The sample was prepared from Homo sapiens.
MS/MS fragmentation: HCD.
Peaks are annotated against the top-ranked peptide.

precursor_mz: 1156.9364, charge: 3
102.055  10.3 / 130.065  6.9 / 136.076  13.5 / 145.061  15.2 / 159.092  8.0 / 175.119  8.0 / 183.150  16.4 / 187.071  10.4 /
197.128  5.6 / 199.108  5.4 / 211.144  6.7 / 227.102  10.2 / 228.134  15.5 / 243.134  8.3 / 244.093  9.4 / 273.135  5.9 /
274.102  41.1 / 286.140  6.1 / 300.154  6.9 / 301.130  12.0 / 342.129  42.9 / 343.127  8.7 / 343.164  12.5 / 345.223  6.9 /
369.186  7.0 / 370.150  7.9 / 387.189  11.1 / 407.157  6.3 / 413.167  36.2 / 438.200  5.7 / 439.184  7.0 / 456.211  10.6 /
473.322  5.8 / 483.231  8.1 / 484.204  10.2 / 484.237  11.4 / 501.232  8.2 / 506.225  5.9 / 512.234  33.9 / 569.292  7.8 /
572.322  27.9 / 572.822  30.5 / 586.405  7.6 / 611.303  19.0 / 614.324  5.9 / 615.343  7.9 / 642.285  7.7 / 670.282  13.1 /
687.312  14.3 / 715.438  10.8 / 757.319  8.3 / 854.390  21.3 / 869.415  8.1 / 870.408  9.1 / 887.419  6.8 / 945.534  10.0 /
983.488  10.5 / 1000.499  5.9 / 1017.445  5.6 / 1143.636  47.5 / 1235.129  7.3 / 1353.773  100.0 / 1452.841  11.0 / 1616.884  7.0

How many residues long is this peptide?
It has 31 residues.

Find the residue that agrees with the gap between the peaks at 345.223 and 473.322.
A gap of 128.099 fits lysine (K), residue mass 128.095.

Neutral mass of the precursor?
3467.787 Da, found by subtracting 1.00728 from the m/z and multiplying the difference by 3.

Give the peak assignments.
175.119 (y1 +R), 345.223 (y3 +AV), 473.322 (y4 +K), 586.405 (y5 +L), 715.438 (y6 +E), 945.534 (y8 +TE), 1143.636 (y10 +PT), 572.322 (y10++), 1353.773 (y12 +PI), 1452.841 (y13 +V), 1235.129 (y22++), 145.061 (b2 +SG), 274.102 (b3 +E), 387.189 (b4 +L), 501.232 (b5 +N), 687.312 (b6 +W), 887.419 (b8 +SL), 1000.499 (b9 +L), 484.204 (b5-NH3), 670.282 (b6-NH3), 757.319 (b7-NH3), 869.415 (b8-H2O), 870.408 (b8-NH3), 983.488 (b9-NH3), 183.150 (internal LP-CO), 187.071 (internal GE), 197.128 (internal VP), 199.108 (internal PT), 211.144 (internal LP), 227.102 (internal PE), 228.134 (internal LN), 243.134 (internal EL), 244.093 (internal QD), 273.135 (internal NW-CO), 286.140 (internal DAV), 300.154 (internal GEL), 301.130 (internal NW), 342.129 (internal PED), 407.157 (internal QDY), 413.167 (internal PEDA), 506.225 (internal VQDY), 512.234 (internal PEDAV), 611.303 (internal PEDAVV), 102.055 (imm. E), 136.076 (imm. Y), 159.092 (imm. W), 572.822 (y10++ isotope)

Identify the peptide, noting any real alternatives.
  SGELNWSLLPEDAVVQDYVPIPTTEELKAVR (99%)

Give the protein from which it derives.
Protein XRP2 (RP2, O75695), residues 181 to 211.